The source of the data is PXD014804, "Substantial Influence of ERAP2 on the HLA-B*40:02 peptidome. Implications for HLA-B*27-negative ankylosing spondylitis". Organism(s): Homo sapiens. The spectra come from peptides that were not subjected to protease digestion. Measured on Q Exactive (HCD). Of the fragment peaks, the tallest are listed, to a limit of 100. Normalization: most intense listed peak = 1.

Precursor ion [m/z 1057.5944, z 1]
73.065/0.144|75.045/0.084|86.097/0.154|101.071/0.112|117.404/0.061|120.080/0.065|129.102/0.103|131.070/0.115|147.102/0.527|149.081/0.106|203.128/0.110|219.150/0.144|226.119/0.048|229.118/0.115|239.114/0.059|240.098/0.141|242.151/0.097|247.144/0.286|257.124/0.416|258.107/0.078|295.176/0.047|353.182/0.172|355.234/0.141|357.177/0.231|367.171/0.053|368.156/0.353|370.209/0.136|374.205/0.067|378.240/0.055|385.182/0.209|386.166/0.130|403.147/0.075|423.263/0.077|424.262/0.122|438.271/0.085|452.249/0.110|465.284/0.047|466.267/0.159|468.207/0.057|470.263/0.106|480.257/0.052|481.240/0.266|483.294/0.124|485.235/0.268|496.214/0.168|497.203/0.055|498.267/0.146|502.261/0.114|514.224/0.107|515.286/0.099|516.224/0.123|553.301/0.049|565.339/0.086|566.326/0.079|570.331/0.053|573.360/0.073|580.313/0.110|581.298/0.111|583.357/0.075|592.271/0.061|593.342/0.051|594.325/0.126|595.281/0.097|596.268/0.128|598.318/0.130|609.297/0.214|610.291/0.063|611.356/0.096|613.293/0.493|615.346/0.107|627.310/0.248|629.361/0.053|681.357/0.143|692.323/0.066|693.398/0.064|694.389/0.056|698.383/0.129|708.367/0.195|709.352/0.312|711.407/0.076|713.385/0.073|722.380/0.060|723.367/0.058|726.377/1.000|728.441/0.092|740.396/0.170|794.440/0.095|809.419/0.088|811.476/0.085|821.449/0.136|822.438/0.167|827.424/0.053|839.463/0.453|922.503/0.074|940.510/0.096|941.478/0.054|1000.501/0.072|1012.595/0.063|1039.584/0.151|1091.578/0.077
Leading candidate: QQQLEVLLS [0.90]
Mods: none; Chemical formula: C46H80N12O16; Mass error: +5.3 ppm; Bonds covered: 6 of 8; Neutral mass: 1056.587 Da
Annotation: 86.10 immonium L/I | 101.07 a(1) | 257.12 b(2) | 370.21 internal QQL | 385.18 b(3) | 470.26 internal QLEV | 480.26 b(4)-18 | 481.24 b(4)-17 | 498.27 b(4) | 609.30 b(5)-18 | 627.31 b(5) | 698.38 a(6) | 708.37 b(6)-18 | 709.35 b(6)-17 | 726.38 b(6) | 821.45 b(7)-18 | 822.44 b(7)-17 | 839.46 b(7) | 1039.58 parent-18